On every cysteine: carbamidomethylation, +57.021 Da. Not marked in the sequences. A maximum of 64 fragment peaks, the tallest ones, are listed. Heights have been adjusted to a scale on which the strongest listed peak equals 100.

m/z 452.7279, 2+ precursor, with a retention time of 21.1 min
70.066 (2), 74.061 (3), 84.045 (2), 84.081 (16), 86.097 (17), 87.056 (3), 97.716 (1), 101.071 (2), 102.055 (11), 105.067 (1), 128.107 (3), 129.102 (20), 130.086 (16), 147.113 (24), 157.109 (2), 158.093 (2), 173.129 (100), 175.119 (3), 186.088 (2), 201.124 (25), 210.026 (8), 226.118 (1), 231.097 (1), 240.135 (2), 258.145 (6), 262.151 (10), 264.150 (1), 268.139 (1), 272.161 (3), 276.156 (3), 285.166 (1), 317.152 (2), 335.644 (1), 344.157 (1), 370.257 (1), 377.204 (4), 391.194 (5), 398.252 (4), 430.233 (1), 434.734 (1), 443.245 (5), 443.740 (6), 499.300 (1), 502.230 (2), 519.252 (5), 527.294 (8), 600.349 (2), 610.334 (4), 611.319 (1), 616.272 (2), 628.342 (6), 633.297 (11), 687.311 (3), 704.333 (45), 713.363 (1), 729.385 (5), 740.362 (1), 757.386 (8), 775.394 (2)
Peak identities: y1+ +R (175.12), y2+ +S (262.15), y3+ +E (391.19), y4+ +Q (519.25), y5+ +N (633.30), y5++ (317.15), y6+ +A (704.33), b2+ +SI (201.12), b3+ +A (272.16), y1-H2O+ (157.11), y1-NH3+ (158.09), y4-NH3+ (502.23), y5-NH3+ (616.27), y6-NH3+ (687.31), y6-NH3++ (344.16), a2+ (173.13), internal-AN (186.09), imm(E-H2O) (84.05), imm(L/I) (86.10), imm(N) (87.06), imm(Q) (101.07), imm(E) (102.06)
Putative peptide: SIANQESR
Assignment confidence: 0.99
Lower-ranked matches: none
Formula: C35H61N13O15; Theoretical neutral mass: 903.4410 Da; Matched intensity: 60%; Precursor neutral mass: 903.441 Da; Order not fixed by the main ion series: S1-I2
Likely co-fragmented peptide: RQLETEK, 2+, precursor 452.25. Ions: y1+ (147.11), y2+ (276.16), b2+ (285.17), y3+ (377.20), b3+ (398.25), b4+ (527.29), b5+ (628.34), b6+ (757.39)

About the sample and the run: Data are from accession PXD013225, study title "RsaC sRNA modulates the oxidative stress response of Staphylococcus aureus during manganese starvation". Source species: Staphylococcus aureus. Sample details: material: cytoplasmic proteins; method: label-free nanoLC-MS/MS. Digested with trypsin.